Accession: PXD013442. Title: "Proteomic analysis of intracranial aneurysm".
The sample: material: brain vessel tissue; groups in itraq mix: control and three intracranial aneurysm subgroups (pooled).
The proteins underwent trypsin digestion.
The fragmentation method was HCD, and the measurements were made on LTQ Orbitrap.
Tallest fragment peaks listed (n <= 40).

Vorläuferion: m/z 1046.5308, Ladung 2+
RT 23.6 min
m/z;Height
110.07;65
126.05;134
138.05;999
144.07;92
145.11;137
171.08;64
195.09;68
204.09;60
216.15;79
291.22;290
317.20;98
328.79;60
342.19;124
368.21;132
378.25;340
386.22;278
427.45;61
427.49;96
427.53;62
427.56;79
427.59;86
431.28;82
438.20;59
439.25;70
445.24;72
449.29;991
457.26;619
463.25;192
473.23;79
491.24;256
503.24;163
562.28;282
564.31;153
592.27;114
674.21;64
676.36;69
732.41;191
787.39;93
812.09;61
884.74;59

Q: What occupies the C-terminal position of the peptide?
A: K = lysine.

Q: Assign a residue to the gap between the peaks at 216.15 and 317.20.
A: A difference of 101.05 is observed; it matches threonine (T), residue mass 101.05.

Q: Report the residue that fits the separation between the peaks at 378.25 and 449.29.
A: The difference is 71.04, which corresponds to alanine (A), residue mass 71.04.

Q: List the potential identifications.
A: [+144.1021]-ATC[+71.0371]APQHGAPGPGPADASK[+144.1021]
Posterior probability: 0.90
Not ruled out: n/a

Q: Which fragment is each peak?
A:
ion	m/z
imm(H)	110.07
internal HG	195.09
b1	216.15
y1	291.22
b2	317.20
y2	378.25
y3-H2O	431.28
internal PGPAD	438.20
y3	449.29
a3	463.25
b3-H2O	473.23
b3	491.24
b4	562.28
y4	564.31
y6	732.41
b6	787.39

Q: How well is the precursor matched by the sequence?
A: Computed m/z 1046.5278, giving +2.8 ppm error.